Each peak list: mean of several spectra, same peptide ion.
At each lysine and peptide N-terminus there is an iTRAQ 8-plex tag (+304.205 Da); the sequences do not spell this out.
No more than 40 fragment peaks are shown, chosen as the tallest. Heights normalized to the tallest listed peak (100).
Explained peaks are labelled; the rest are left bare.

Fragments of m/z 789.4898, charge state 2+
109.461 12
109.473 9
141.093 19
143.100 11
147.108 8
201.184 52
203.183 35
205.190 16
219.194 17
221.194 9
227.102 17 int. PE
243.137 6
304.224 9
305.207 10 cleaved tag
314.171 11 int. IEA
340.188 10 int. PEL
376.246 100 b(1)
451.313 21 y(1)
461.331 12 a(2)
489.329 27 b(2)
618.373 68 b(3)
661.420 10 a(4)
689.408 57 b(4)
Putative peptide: AIEAVPELK
Probability correct: 0.99
Calculated mass: 1576.9650 Da | Bond coverage: 5 of 8 | Order taken from the database: V5-L8

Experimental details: Species sampled: Arabidopsis thaliana. Fragmentation method: HCD.